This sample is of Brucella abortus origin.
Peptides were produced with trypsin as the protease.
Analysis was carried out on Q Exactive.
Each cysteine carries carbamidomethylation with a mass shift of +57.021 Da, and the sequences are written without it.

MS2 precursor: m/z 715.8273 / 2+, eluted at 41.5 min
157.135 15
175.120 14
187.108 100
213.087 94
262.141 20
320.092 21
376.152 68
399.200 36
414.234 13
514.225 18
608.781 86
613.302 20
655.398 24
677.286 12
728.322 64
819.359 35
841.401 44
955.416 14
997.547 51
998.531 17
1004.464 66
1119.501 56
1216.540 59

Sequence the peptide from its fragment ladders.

From precursor m/z 715.8273 and charge 2+, the neutral mass comes to 1429.640 Da.

Start at 19.018 (water plus a proton) and follow the y series from the C-terminus:
y2 262.141: +243.123 = a gap, perhaps D + K, or R + S
y3 399.200: +137.059 = H
y4 514.225: +115.025 = D
y5 613.302: +99.077 = V
y6 728.322: +115.020 = D
y7 841.401: +113.079 = L/I
y8 1004.464: +163.063 = Y
y9 1119.501: +115.037 = D
y10 1216.540: +97.039 = P
Spacing between the final y ion and MH+: 214.11 = a gap, perhaps D + V

Result: (214.11 Da)PDYLDVDH(243.123 Da), incomplete where a mass is shown. Each L may be isoleucine.

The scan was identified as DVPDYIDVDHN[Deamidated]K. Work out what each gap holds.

DV accounts for the 214.11 gap (calc. 214.095).
N[Deamidated]K accounts for the 243.123 gap (calc. 243.122).
The whole peptide comes to 1429.636 Da, against 1429.640 measured.

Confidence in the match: 0.85
Explained peaks:
| m/z | ion |
|---|---|
| 187.108 | a2 |
| 213.087 | int. PD |
| 262.141 | y2 |
| 376.152 | int. PDY |
| 399.200 | y3 |
| 514.225 | y4 |
| 608.781 | y10 2+ |
| 613.302 | y5 |
| 728.322 | y6 |
| 841.401 | y7 |
| 1004.464 | y8 |
| 1119.501 | y9 |
| 1216.540 | y10 |